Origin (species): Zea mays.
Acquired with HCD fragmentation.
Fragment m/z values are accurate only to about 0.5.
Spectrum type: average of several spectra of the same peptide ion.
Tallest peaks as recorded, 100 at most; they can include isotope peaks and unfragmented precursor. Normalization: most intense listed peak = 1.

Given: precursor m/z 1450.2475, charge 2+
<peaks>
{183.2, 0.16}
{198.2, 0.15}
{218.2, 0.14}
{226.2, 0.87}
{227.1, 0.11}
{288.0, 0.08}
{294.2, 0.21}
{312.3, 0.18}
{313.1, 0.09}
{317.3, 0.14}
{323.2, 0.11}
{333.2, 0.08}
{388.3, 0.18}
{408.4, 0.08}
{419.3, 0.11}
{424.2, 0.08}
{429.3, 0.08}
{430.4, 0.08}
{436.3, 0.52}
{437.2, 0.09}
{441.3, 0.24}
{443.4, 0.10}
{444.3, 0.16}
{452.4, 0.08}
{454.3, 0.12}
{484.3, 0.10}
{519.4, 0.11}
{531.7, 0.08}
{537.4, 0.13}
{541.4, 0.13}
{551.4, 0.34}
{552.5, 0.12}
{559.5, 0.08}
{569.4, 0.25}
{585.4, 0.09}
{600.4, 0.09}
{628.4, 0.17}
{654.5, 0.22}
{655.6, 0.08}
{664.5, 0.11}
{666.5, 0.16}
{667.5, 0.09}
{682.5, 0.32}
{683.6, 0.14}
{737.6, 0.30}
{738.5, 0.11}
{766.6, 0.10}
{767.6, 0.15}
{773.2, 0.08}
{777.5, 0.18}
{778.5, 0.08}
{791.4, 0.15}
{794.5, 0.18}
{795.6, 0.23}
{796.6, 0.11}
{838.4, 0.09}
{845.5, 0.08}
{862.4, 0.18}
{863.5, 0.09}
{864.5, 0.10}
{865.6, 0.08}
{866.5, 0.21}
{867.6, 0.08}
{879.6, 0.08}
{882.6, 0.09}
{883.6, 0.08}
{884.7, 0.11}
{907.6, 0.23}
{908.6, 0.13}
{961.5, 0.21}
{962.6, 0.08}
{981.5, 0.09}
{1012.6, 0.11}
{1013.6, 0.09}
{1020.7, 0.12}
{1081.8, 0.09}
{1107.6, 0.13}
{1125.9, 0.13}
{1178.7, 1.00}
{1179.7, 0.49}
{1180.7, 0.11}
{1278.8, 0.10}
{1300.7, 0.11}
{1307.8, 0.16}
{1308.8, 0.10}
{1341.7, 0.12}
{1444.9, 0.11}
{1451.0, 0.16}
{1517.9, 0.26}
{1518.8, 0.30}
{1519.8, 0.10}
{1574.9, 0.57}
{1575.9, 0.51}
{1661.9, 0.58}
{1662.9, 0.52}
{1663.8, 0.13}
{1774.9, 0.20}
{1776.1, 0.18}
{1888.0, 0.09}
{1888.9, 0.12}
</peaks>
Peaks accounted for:
218.2 → y2 +AK
317.3 → y3 +V
388.3 → y4 +A
551.4 → y5 +Y
737.6 → y6 +W
1081.8 → y9 +TNE
1178.7 → y10 +P
1517.9 → y13 +PLE
1574.9 → y14 +G
1661.9 → y15 +S
1774.9 → y16 +L
1888.0 → y17 +L
444.3 → b4
541.4 → b5 +P
654.5 → b6 +I
884.7 → b8 +TE
1012.6 → b10 +GA
1107.6 → b11-H2O
866.5 → y7 or b8-H2O
1307.8 → b13-H2O or y11
552.5 → y5 13C
655.6 → b6 13C
1179.7 → y10 13C
1518.8 → y13 13C
1575.9 → y14 13C
1662.9 → y15 13C
1776.1 → y16 13C
1888.9 → y17 13C
Proposed peptide: FAPQPITEGALLSGPLEPTNEWYAVAK
P(correct): 0.99
Other candidates: none close
Mods: none | Elemental formula: C135H203N31O40 | Calculated monoisotopic mass: 2898.4804 Da | Intensity explained: 43% | Bonds covered: 16 of 26 | Order taken from the database: F1-Q4, T7-E8, G9-A10, P15-E17, T19-E21, A26-K27